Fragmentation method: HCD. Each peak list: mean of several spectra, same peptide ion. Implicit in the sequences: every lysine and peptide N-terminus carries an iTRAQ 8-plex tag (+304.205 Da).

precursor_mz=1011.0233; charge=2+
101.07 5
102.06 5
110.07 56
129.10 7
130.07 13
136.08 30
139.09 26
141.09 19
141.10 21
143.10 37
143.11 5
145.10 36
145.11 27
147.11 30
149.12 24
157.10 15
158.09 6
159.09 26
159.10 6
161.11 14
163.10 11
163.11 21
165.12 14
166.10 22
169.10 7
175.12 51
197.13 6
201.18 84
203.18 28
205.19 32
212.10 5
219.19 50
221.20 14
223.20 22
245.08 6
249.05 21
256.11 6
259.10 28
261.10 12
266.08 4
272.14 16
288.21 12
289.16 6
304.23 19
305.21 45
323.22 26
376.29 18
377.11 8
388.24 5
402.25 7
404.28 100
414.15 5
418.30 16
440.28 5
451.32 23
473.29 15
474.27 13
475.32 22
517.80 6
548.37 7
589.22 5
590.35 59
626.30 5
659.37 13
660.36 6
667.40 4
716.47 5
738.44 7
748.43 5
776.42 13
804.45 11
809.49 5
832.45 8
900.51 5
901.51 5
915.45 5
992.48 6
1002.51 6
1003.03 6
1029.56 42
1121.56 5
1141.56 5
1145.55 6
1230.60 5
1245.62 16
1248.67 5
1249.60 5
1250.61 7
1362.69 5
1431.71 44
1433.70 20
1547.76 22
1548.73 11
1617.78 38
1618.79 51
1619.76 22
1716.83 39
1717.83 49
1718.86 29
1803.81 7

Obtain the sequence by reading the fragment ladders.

The precursor sits at m/z 1011.0233 with charge 2+, so the neutral mass is 2020.032 Da.

y ladder, starting at 19.018 for water plus a proton, read from the C-terminus:
y1 175.12: +156.10 = R
y2 289.16: +114.04 = N
y3 402.25: +113.09 = L/I
y4 473.29: +71.04 = A
y5 659.37: +186.08 = W
y7 900.51: +241.14 = a gap that fits L/I + Q (order open)
y8 1029.56: +129.05 = E
y10 1245.62: +216.06 = a gap that fits D + T, or E + S (order open)
y11 1431.71: +186.09 = W
y ion 1617.78: +186.07 = a gap that fits W, or A + D, or E + G (order open)
End of the y ladder to MH+: 403.26 = V with the terminal +304.21

b ladder, starting at 1.007 for a proton, read from the N-terminus:
b1 404.28: +403.27 = V with the terminal +304.21
b2 475.32: +71.04 = A
b3 590.35: +115.03 = D
b4 776.42: +186.07 = W
b6 992.48: +216.06 = a gap that fits D + T, or E + S (order open)
b8 1249.60: +257.12 = a gap that fits A + W, or E + Q (order open)
b9 1362.69: +113.09 = L/I

b 1249.60 plus y 900.51 differs from the neutral mass plus two protons by 128.06 = Q

Combined: VADW[gap 216.06]EQLWALNR. These steps give only the mass of each gap. L stands for leucine or isoleucine, which have the same mass.

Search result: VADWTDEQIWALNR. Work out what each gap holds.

Gap 216.06 -> TD (216.075)
The whole peptide comes to 2020.032 Da, against 2020.032 measured.

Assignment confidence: 0.99
Matched peaks: immonium Q = 101.07; immonium E = 102.06; y1-NH3 = 158.09; immonium W = 159.09; y1 = 175.12; y2-NH3 = 272.14; y2 = 289.16; tag ion = 305.21; a1 = 376.29; y3 = 402.25; b1 = 404.28; y4 = 473.29; b2 = 475.32; b3 = 590.35; y5 = 659.37; a4 = 748.43; b4 = 776.42; y7 = 900.51; y7 isotope = 901.51; b6 = 992.48; precursor-NH3++ = 1002.51; precursor-NH3++ isotope = 1003.03; y8 = 1029.56; b7 = 1121.56; y10 = 1245.62; b8 = 1249.60; b8 isotope = 1250.61; b9 = 1362.69; y11 = 1431.71; b10 = 1548.73; y13 = 1617.78; y13 isotope = 1618.79; b11 = 1619.76